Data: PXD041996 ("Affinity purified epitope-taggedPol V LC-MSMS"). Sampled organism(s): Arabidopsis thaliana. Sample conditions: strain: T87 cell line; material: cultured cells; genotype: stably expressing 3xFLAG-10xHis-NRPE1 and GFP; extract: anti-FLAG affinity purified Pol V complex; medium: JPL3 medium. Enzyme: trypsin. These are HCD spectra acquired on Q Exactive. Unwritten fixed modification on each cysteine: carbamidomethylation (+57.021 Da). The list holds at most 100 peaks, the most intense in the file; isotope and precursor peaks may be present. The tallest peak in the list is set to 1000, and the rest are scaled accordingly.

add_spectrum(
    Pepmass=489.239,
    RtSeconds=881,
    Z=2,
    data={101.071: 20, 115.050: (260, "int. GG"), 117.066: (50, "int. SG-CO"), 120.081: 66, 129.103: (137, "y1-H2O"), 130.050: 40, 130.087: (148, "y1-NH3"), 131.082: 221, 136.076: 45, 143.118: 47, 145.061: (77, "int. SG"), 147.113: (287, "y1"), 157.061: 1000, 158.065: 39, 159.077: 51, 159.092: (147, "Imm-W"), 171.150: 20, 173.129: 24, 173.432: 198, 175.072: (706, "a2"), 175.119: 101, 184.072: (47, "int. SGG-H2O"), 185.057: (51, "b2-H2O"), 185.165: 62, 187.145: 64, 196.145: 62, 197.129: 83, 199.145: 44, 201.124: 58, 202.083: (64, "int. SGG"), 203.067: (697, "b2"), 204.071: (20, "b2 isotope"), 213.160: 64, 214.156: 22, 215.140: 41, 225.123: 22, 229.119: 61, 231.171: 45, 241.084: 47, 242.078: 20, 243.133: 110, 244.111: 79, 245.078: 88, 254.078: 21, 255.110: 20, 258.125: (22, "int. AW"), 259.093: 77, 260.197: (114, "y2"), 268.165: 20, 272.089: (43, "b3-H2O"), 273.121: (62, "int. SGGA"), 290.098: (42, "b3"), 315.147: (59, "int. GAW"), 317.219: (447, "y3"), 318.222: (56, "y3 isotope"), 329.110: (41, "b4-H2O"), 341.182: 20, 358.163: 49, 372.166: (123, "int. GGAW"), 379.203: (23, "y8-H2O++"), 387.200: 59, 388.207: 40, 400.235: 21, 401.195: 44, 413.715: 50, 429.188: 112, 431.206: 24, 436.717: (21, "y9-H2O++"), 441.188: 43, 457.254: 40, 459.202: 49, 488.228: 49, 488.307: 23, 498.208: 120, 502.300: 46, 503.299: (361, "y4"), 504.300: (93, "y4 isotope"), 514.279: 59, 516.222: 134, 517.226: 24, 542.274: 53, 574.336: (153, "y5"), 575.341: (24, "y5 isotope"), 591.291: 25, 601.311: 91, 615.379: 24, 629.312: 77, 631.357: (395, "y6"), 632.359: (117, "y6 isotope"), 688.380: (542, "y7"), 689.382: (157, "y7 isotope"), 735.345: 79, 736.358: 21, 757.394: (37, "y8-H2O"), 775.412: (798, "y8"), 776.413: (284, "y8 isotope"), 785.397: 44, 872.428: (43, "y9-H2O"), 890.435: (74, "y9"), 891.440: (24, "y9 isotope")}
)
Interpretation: SDSGGAWGIK - 0.99
Molecular formula: C42H64N12O15
Matched intensity: 61%
Bond coverage: 9 of 9
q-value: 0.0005
Stretches of unproven order: none